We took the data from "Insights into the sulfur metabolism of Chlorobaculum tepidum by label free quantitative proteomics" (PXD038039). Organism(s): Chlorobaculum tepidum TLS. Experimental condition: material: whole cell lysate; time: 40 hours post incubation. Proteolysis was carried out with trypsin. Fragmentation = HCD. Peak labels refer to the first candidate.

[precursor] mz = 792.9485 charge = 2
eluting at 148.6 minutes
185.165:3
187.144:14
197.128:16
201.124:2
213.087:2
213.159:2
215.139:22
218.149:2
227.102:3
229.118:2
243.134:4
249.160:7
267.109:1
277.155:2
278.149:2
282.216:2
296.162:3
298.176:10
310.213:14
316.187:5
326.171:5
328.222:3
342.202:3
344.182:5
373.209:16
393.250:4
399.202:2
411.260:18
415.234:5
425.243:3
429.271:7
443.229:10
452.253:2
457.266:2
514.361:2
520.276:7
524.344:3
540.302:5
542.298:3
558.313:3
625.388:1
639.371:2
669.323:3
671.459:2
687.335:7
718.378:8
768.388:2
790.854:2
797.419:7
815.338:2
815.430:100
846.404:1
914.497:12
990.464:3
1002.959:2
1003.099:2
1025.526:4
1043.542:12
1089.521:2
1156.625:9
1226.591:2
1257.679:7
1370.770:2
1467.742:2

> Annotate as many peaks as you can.
187.144 = a2+ | 197.128 = b2-H2O+ | 201.124 = int. EV-CO | 215.139 = b2+ | 227.102 = int. PE | 229.118 = int. EV | 243.134 = int. IE | 278.149 = int. PPT-H2O | 296.162 = int. PPT | 298.176 = int. TLT-H2O | 310.213 = b3-H2O+ | 316.187 = int. TLT | 326.171 = int. EVP | 328.222 = b3+ | 342.202 = int. IEV | 344.182 = int. TIE | 373.209 = y3+ | 411.260 = b4-H2O+ | 429.271 = b4+ | 443.229 = int. PPTF | 457.266 = int. LTIE | 520.276 = y4+ | 524.344 = b5-H2O+ | 669.323 = int. PPTFPE | 718.378 = y6+ | 797.419 = y7-H2O+ | 815.430 = y7+ | 914.497 = y8+ | 1025.526 = y9-H2O+ | 1043.542 = y9+ | 1156.625 = y10+ | 1257.679 = y11+

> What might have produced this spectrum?
ITLTIEVPPTFPEK, almost certain

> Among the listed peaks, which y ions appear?
y3, y4, y6, y7, y8, y9, y10 and y11.

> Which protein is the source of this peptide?
Osmotically inducible protein C (CT0949, Q8KDU5), residues 89 to 102.